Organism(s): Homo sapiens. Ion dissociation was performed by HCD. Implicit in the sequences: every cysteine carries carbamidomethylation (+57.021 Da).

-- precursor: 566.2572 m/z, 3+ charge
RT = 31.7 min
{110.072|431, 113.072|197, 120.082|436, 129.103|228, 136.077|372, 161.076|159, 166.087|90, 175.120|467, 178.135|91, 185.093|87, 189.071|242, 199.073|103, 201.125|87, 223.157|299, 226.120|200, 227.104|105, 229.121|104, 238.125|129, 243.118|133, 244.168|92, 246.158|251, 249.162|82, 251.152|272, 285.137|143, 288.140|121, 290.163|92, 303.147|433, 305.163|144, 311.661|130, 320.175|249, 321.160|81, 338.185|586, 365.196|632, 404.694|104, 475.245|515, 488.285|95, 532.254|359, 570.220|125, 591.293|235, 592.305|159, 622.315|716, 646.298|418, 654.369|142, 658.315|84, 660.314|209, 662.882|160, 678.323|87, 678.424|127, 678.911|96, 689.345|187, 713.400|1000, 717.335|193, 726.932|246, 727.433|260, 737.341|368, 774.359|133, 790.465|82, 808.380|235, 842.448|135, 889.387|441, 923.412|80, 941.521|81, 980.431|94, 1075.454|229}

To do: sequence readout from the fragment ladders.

The precursor m/z of 566.2572 at charge 3+ translates to a neutral mass of 1695.750 Da.

y ladder as read from the C-terminus, with water plus a proton (19.018) as the base:
y1 175.120: +156.102 = R
y2 338.185: +163.065 = Y
y3 475.245: +137.060 = H
y4 622.315: +147.070 = F
y5 737.341: +115.026 = D
y6 808.380: +71.039 = A
y7 923.412: +115.032 = D
y8 980.431: +57.019 = G
How far from the last y ion to MH+? 716.33 = a gap (residues unknown)

b ions: N-terminus first, starting mass one proton (1.007):
b2 320.175: +319.168 = perhaps R + Y (order unknown)
b4 532.254: +212.079 = perhaps D + P (order unknown)
b? 646.298: +114.044 = perhaps N, or G + G
b? 717.335: +71.037 = A
b? 774.359: +57.024 = G
b? 889.387: +115.028 = D
b? 1075.454: +186.067 = perhaps W, or A + D, or E + G (order unknown)

Partial sequence: <gap 319.168><gap 212.079><gap 114.044>AGDADFHYR.

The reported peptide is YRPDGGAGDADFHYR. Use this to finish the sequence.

YR weighs 319.164, for the gap of 319.168.
PD weighs 212.080, for the gap of 212.079.
GG weighs 114.043, for the gap of 114.044.
Total: 1695.739 Da calculated, 1695.750 Da from the precursor.

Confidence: very high
Assignments: 110.072 [imm H] | 120.082 [imm F] | 136.077 [imm Y] | 175.120 [y1+] | 238.125 [y3++] | 285.137 [internal FH] | 303.147 [b2-NH3+] | 311.661 [y4++] | 320.175 [b2+] | 321.160 [y2-NH3+] | 338.185 [y2+] | 404.694 [y6++] | 475.245 [y3+] | 532.254 [b4+] | 622.315 [y4+] | 646.298 [b6+] | 689.345 [a7+] | 717.335 [b7+] | 737.341 [y5+] | 774.359 [b8+] | 808.380 [y6+] | 889.387 [b9+] | 923.412 [y7+] | 980.431 [y8+] | 1075.454 [b11+]